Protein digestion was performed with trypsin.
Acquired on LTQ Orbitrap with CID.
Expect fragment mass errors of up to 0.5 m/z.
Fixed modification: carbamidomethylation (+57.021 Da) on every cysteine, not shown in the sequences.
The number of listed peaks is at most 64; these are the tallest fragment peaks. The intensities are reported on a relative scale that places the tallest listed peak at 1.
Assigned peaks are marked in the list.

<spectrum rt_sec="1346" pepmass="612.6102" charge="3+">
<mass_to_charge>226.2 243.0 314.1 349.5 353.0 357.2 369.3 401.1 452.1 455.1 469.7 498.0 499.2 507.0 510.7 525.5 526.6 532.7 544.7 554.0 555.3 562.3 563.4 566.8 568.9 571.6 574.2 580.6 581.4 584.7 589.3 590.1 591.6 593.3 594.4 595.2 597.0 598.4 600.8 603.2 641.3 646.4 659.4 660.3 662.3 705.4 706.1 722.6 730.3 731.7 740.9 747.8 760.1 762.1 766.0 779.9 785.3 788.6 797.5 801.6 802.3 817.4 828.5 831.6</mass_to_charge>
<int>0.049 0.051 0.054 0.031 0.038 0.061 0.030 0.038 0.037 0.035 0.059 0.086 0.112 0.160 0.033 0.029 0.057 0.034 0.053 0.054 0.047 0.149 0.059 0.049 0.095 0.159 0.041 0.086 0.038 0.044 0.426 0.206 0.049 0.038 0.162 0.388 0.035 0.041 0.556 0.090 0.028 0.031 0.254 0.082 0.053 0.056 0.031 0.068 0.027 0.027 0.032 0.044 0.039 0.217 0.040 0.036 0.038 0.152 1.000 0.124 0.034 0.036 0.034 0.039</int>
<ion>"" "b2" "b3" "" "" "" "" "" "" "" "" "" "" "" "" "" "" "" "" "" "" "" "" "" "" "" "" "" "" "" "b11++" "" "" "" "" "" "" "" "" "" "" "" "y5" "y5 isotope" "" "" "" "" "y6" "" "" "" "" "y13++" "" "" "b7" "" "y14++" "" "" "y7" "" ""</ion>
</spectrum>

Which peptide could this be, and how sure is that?
- NQALRDSSM(ox)SAYMMSK	very strong, 99%

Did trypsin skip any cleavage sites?
missed=1; after R5.

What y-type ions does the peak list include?
y5, y6, y7, y13 and y14.